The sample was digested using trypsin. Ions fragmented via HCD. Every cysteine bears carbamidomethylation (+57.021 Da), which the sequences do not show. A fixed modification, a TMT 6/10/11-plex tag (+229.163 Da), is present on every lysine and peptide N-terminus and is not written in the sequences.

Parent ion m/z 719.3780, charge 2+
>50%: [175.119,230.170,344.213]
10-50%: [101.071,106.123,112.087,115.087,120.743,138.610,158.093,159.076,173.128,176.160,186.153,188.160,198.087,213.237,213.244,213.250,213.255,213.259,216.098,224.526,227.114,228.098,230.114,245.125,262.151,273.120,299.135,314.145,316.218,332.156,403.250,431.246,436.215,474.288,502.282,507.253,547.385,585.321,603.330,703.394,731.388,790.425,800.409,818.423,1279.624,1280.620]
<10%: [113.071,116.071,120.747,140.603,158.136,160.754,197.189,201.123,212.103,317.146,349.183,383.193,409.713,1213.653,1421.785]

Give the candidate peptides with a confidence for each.
1. NSATQSIASSSR | firm

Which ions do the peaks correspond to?
y1 175.119
y2 262.151
y3 349.183
y4 436.215
y5 507.253
b1 344.213
b2 431.246
b3 502.282
b4 603.330
b5 731.388
b6 818.423
y1-NH3 158.093
y2-NH3 245.125
y3-NH3 332.156
b4-H2O 585.321
b6-H2O 800.409
a1 316.218
a2 403.250
a3 474.288
a5 703.394
a6 790.425
int SA 159.076
int SI-CO 173.128
int QS-H2O 198.087
int SI 201.123
int TQ-H2O 212.103
int QS 216.098
int TQ 230.114
int TQS-H2O 299.135
int TQS 317.146
imm(Q) 101.071
imm(R-NH3) 112.087
cleaved tag 230.170

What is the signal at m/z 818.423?
Peak m/z 818.423 -> b6: the first 6 residues (NSATQS), charge 1+.

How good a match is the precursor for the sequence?
Theory gives m/z 719.3784; the error is then -0.5 ppm.

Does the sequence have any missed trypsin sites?
Count: 0.

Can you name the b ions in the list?
b1, b2, b3, b4, b5 and b6.